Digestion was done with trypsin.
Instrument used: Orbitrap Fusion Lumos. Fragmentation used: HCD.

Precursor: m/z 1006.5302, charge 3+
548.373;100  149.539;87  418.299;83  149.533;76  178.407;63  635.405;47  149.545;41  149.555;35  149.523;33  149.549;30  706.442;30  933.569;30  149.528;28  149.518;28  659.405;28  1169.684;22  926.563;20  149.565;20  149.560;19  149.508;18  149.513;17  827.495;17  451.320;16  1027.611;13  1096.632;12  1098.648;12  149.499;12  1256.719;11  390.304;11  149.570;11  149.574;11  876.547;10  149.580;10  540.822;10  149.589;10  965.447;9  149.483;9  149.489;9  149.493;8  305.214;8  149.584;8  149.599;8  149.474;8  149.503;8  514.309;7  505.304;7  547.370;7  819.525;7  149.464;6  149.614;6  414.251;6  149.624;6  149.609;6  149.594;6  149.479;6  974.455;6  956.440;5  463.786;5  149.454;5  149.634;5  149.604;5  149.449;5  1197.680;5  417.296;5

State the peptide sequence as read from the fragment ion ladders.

Precursor (3+) at m/z 1006.5302: neutral mass 3016.569 Da.

y fragments, read from the C-terminus, starting with one water and one proton (19.018):
y1 451.320: +432.302 = K(+304.21)
y2 548.373: +97.053 = P
y3 635.405: +87.032 = S
y4 706.442: +71.037 = A
y5 819.525: +113.083 = L/I
y6 876.547: +57.022 = G
y7 933.569: +57.022 = G
y8 1096.632: +163.063 = Y
y9 1197.680: +101.048 = T
Final y -> MH+: 1819.90 = an open gap

b ladder from the N-terminus, baseline proton = 1.007:
b1 418.299: +417.292 = L/I with the terminal +304.21
b? 659.405: +241.106 = an open gap
b? 827.495: +168.090 = tentatively A + P, order unknown
b? 926.563: +99.068 = V
b? 1027.611: +101.048 = T
b? 1098.648: +71.037 = A
b? 1169.684: +71.036 = A
b? 1256.719: +87.035 = S

Joining the ladders at b 1256.719 and y 1197.680: 564.18 = an open gap

The steps fix [TMTpro]-L[241.106 Da][168.090 Da]VTAAS[564.18 Da]TYGGLASPK[TMTpro], where a mass stands for residues that they leave open. Mass does not tell L from I, so L stands for either.

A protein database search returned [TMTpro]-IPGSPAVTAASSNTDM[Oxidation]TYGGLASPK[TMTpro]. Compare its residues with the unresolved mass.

241.106: PGS, 241.106 by calculation
168.090: PA, 168.090 by calculation
564.18: SNTDM[Oxidation], 564.185 by calculation
Calculated mass 3016.567 Da; observed 3016.569 Da.

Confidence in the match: very high, 99%
Fragment ions: 451.320 is y1, 548.373 is y2, 635.405 is y3, 706.442 is y4, 819.525 is y5, 876.547 is y6, 933.569 is y7, 1096.632 is y8, 1197.680 is y9, 418.299 is b1, 659.405 is b4, 827.495 is b6, 926.563 is b7, 1027.611 is b8, 1098.648 is b9, 1169.684 is b10, 1256.719 is b11, 390.304 is a1, 305.214 is whole tag